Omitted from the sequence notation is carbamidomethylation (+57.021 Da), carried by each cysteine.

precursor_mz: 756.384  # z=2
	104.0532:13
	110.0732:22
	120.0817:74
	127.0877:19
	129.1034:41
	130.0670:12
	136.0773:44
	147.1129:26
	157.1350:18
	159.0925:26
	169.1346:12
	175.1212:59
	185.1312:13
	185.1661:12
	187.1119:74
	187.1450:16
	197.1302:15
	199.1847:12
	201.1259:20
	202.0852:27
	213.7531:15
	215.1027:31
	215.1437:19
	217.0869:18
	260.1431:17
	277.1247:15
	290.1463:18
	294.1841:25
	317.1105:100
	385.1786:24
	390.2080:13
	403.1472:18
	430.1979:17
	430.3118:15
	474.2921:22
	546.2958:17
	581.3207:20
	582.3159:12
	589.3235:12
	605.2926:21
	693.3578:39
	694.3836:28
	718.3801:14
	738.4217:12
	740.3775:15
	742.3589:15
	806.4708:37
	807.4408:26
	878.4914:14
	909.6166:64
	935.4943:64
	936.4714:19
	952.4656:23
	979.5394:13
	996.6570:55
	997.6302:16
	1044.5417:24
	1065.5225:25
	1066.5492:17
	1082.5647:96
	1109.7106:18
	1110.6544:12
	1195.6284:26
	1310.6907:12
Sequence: SNDLFEIFEIER
Match probability: 99%
Modifications: none
Elemental formula: C68H102N16O23
Share of listed intensity explained: 33%
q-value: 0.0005
Neutral mass: 1510.753 Da
Cleavage: one end was not made by the enzyme
Residues whose order the peaks leave open: S1-N2, E6-I7, E9-E11
Identified fragments: immonium F 120.0817; y1 175.1212; b2 202.0852; b3 317.1105; internal LFE 390.2080; b4 430.1979; y4 546.2958; y9-H2O++ 589.3235; y5 693.3578; y7 935.4943; y8-NH3 1065.5225; y8 1082.5647; y10 1310.6907

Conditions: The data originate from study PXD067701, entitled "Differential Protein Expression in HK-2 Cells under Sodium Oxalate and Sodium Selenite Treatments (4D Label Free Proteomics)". Sample organism: Homo sapiens. Sample conditions: strain: HK-2; material: cells. Enzyme: trypsin. The peptide ions were fragmented by HCD; the mass spectrometer was Q Exactive.